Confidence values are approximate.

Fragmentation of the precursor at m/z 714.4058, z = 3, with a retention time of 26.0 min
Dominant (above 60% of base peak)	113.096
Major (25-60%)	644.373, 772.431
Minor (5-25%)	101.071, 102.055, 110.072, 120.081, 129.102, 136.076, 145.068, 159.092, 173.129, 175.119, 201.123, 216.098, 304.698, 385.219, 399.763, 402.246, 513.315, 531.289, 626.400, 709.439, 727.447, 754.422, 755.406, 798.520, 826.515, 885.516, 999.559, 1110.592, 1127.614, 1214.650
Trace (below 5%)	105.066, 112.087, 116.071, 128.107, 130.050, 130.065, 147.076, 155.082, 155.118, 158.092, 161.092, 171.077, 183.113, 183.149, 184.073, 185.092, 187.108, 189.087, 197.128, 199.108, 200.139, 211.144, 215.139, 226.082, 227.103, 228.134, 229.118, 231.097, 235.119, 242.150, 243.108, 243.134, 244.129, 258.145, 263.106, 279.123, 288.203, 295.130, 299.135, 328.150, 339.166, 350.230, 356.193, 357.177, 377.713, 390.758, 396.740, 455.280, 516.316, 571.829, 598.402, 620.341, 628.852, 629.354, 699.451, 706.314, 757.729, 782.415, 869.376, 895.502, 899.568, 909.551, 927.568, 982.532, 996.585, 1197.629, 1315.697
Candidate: RLDKLTVTSQNLQLENLR
Match confidence: 99%
Chemical formula: C91H161N29O30; Theoretical neutral mass: 2140.1964 Da; Precursor error: -0.4 ppm; Protein's organism: Homo sapiens; Neutral mass: 2140.196 Da; Order not fixed by the main ion series: R1-D3
Identified fragments:
m/z 772.43: y6
m/z 644.37: y5
m/z 999.56: y8
m/z 885.52: y7
m/z 385.22: b3
m/z 531.29: y4
m/z 402.25: y3
m/z 175.12: y1
m/z 201.12: int(TV)
m/z 101.07: imm. Q
m/z 173.13: int(TV-CO)
m/z 755.41: y6-NH3
m/z 1214.65: y10
m/z 216.10: int(SQ)
m/z 727.45: b6
m/z 102.06: imm. E
m/z 513.32: b4
m/z 826.52: b7
m/z 709.44: b6-H2O
m/z 304.70: b5-H2O 2+
m/z 754.42: y6-H2O
m/z 1127.61: y9
m/z 798.52: a7
m/z 626.40: b5
m/z 1110.59: y9-NH3
m/z 1315.70: y11
m/z 200.14: int(NL-CO)
m/z 215.14: int(LT)
m/z 242.15: int(LQ)
m/z 183.11: int(TV-H2O)
m/z 982.53: y8-NH3
m/z 288.20: y2
m/z 909.55: b8-H2O
m/z 228.13: int(NL)
m/z 629.35: b11 2+ M+1
m/z 628.85: b11 2+
m/z 197.13: int(LT-H2O)
m/z 171.08: int(TS-H2O)
m/z 699.45: a6
m/z 244.13: int(DK)
m/z 571.83: b10 2+
m/z 356.19: int(QNL)
m/z 927.57: b8
m/z 996.59: b9-H2O
m/z 1197.63: y10-NH3
m/z 243.11: int(QN)
m/z 112.09: imm. R-NH3
m/z 357.18: int(LEN)
m/z 243.13: int(LE)
m/z 189.09: int(TS)
m/z 620.34: b11-NH3 2+
m/z 229.12: int(LD)
m/z 899.57: a8
m/z 158.09: y1-NH3
m/z 598.40: a5
m/z 339.17: int(LEN-H2O)
m/z 455.28: b8-H2O 2+
m/z 377.71: y6-H2O 2+
m/z 161.09: int(TS-CO)

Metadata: The sample was sourced from Homo sapiens. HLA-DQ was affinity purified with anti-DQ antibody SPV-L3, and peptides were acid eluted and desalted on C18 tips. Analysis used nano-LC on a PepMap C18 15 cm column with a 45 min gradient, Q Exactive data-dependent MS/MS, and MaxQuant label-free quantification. The sample: strain: EBV-transformed B-lymphoblastoid cell line; material: cells; medium: RPMI with 10% fetal calf serum; extract: HLA-DQ bound peptides, anti-DQ affinity purification and acid elution; method: nano-LC C18, Q Exactive data-dependent acquisition, positive mode. Fragmented by HCD.